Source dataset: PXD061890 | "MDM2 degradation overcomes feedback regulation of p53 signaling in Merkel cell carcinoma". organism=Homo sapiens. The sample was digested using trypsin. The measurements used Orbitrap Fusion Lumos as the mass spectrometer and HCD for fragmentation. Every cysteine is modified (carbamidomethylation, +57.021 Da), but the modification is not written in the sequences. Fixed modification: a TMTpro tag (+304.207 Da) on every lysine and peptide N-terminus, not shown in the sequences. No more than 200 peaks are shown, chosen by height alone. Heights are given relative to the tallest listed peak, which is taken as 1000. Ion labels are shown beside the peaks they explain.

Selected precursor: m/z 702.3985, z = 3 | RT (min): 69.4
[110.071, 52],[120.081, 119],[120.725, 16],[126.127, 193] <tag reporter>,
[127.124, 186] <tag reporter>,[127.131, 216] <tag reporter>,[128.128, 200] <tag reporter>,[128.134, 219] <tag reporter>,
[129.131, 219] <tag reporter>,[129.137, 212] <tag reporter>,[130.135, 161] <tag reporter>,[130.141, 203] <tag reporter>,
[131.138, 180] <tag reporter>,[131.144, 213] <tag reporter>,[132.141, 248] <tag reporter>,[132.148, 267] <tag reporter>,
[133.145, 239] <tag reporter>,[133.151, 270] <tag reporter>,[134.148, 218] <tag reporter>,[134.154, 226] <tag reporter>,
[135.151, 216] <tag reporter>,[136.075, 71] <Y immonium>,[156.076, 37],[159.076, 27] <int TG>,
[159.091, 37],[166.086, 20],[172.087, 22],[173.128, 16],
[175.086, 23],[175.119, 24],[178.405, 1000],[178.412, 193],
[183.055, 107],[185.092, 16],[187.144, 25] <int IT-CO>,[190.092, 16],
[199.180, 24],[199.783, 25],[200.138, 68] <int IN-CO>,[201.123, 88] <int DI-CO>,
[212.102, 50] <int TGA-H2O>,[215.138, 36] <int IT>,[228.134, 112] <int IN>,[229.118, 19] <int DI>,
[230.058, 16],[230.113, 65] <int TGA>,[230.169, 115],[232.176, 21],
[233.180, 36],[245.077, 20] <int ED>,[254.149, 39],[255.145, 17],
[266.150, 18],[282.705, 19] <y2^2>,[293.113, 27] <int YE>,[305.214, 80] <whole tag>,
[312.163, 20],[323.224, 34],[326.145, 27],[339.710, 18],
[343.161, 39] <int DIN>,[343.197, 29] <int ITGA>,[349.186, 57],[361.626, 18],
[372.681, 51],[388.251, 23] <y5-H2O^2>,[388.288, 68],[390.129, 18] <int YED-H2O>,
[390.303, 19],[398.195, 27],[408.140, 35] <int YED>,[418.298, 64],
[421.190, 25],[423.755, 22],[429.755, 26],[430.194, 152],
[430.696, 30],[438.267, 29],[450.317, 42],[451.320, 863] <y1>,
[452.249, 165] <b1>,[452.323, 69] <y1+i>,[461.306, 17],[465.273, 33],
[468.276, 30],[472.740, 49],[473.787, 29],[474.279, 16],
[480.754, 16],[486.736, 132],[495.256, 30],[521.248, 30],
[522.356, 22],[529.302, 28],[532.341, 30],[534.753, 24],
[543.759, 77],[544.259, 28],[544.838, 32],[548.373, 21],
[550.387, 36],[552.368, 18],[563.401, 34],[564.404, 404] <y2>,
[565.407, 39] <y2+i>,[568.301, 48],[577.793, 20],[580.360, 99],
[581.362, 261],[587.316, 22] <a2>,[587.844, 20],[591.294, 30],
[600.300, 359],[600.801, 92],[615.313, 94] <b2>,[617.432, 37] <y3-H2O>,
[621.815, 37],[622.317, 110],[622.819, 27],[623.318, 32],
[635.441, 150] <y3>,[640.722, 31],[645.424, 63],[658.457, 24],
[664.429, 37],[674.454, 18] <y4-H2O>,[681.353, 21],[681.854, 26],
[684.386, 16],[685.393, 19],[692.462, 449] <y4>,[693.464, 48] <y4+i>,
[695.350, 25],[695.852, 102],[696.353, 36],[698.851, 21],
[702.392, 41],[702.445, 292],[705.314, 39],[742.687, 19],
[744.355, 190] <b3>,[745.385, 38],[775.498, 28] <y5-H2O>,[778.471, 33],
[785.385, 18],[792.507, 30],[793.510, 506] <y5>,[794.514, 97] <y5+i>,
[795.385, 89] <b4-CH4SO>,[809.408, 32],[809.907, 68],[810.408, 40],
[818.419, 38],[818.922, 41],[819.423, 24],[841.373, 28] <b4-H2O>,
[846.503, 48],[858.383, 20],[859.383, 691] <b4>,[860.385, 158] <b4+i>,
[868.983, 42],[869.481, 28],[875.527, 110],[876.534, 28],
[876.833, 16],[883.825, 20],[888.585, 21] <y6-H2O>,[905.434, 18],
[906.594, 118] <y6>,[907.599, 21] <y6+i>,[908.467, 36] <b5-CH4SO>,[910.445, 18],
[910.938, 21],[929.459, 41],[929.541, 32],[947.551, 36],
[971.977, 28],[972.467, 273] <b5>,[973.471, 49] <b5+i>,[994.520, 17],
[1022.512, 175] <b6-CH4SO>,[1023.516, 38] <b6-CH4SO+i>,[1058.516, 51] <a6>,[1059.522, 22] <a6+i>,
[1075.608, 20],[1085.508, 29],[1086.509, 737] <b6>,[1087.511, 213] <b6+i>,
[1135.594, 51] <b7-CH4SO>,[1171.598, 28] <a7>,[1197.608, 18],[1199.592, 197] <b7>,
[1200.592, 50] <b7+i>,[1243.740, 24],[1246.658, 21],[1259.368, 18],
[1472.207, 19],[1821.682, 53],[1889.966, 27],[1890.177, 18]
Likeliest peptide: M[Oxidation]YEDINIITGALK (prob. 99%)
Mods: oxidation on M1 | Molecular formula: C82[13C]14H159N17[15N]4O28S | Theoretical neutral mass: 2104.1735 Da | Intensity explained: 63% | Protein's organism: Homo sapiens | Measured neutral mass: 2104.174 Da | Termini: one end was not made by the enzyme | Residues the ladder does not order: none